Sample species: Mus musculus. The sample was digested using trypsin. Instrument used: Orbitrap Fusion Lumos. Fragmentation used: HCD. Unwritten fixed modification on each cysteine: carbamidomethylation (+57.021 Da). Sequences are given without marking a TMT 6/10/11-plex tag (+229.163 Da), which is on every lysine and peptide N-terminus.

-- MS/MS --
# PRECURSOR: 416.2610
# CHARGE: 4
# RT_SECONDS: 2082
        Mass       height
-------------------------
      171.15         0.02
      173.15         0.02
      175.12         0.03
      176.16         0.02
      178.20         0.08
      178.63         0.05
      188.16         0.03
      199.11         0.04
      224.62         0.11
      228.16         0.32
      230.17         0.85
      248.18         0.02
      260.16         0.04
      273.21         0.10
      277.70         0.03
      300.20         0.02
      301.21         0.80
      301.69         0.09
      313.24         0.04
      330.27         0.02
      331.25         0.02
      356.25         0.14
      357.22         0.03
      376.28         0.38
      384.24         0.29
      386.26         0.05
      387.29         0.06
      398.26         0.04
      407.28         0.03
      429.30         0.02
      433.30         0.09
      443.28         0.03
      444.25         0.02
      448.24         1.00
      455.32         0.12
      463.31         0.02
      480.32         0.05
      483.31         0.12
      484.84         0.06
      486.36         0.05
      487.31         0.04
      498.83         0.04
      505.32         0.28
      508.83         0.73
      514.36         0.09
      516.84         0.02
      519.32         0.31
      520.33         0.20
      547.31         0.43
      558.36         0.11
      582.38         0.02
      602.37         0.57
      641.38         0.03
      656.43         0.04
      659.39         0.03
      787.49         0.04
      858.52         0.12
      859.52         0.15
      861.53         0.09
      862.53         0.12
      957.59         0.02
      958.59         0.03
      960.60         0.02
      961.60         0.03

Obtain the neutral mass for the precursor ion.
Neutral mass = 4 × (m/z − 1.00728) = 1661.015 Da.

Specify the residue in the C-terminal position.
Lysine, written K.

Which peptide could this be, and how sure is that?
AM[+15.9949]VVGKPEK (0.99)

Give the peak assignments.
b2 448.24; intact tag 230.17; b1 301.21; y5²⁺ 508.83; y3 602.37; b3 547.31; y1 376.28; a3 519.32; b2-CH4SO 384.24; y2 505.32; b3-CH4SO 483.31; KP internal 455.32; y6²⁺ 558.36; a1 273.21; VGK internal 514.36; y3²⁺ 301.69; y4²⁺ 480.32; y2-H2O 487.31; GKPE internal 641.38; b4-CH4SO 582.38

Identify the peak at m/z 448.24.
That peak, m/z 448.24, is b2: the first 2 residues (AM), charge 1+.

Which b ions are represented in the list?
b1, b2 and b3.